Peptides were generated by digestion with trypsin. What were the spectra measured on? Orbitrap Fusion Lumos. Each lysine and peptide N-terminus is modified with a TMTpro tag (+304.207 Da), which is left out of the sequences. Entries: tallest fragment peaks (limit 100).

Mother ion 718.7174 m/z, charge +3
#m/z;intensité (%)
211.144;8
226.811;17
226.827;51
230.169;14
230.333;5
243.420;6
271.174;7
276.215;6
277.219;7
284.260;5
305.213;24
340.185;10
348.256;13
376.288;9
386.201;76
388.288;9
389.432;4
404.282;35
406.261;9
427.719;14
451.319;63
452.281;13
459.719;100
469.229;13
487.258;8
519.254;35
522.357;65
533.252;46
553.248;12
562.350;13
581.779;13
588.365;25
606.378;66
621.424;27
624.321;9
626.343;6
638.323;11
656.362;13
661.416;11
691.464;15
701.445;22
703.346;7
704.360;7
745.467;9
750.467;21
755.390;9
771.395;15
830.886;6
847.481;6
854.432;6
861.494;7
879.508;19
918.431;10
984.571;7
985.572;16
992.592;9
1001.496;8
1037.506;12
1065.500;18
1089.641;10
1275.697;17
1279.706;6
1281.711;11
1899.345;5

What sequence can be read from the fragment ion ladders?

Precursor at m/z 718.7174 and 3+, hence neutral mass 2153.130 Da.

y fragments, read from the C-terminus, starting with one water and one proton (19.018):
y1 451.319: +432.301 = K(+304.21)
y2 522.357: +71.038 = A
y3 621.424: +99.067 = V
y4 750.467: +129.043 = E
y5 879.508: +129.041 = E
y6 992.592: +113.084 = L/I
y7 1089.641: +97.049 = P
Whole peptide (MH+) minus the last y ion: 1064.50 = an unresolved gap

We read the b series from the N-terminus, starting from a proton (1.007):
b1 404.282: +403.275 = V with the terminal +304.21
b3 656.362: +252.080 = a gap (could be D + H, in either order)
b4 771.395: +115.033 = D
b5 918.431: +147.036 = M(+15.99)
b6 1065.500: +147.069 = F

These singly charged ions give only part of the sequence: V<252.080>DM[+15.9949]FPLEEVAK. Leu and Ile weigh the same, so both are written L.

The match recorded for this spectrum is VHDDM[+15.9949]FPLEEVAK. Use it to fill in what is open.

Gap 252.080 -> HD (252.086)
The peptide's calculated mass is 2153.132 Da.

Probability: 99%
Matched peaks:
451.319,y1
522.357,y2
621.424,y3
750.467,y4
879.508,y5
992.592,y6
1089.641,y7
404.282,b1
271.174,b2++
656.362,b3
771.395,b4
386.201,b4++
918.431,b5
459.719,b5++
1065.500,b6
533.252,b6++
581.779,b7++
638.323,b8++
861.494,y5-H2O
854.432,b5-CH4SO
1001.496,b6-CH4SO
376.288,a1
1037.506,a6
211.144,int. PL
340.185,int. PLE
469.229,int. PLEE
487.258,int. FPLE
305.213,whole tag